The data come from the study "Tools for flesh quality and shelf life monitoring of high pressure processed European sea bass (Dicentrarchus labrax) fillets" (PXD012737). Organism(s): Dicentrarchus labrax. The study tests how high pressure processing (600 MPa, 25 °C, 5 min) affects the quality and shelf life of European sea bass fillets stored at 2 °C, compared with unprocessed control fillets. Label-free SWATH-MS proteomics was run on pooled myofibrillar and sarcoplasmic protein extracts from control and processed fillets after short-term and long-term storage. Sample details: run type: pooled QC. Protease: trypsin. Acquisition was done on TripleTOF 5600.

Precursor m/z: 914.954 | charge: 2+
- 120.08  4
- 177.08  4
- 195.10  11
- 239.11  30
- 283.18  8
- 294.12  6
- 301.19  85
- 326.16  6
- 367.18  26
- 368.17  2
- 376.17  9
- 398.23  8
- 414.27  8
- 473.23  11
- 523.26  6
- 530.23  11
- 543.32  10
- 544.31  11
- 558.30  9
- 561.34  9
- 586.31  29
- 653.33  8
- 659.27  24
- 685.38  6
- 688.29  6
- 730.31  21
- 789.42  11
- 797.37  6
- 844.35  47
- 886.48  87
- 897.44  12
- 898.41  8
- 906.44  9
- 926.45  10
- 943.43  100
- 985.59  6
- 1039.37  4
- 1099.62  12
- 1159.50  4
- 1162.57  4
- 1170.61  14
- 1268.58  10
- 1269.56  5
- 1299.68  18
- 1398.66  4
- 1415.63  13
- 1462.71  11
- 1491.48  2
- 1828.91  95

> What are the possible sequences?
THQYEANVPPMFIPGK [almost certain]

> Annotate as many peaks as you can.
b8 = 943.43 | y8 = 886.48 | y3 = 301.19 | b7 = 844.35 | b2 = 239.11 | internal-PPMFI = 586.31 | b3 = 367.18 | b6 = 730.31 | y12 = 1299.68 | y11 = 1170.61 | b12 = 1415.63 | y10 = 1099.62 | b4 = 530.23 | y5-NH3 = 544.31 | y7 = 789.42 | b11 = 1268.58 | internal-PMF = 376.17 | y5 = 561.34 | precursor-NH3²⁺ = 906.44 | y4 = 414.27 | immonium F = 120.08

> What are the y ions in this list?
y3, y4, y5, y7, y8, y10, y11 and y12.

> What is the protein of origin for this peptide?
Glycogen debranching enzyme (agla, A0A8C4DB78), residues 764 to 779.

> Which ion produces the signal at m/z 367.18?
The signal at m/z 367.18 corresponds to b3, namely the first 3 residues (THQ), charge 1+.

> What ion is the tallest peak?
It is b8 at m/z 943.43: the first 8 residues (THQYEANV), charge 1+.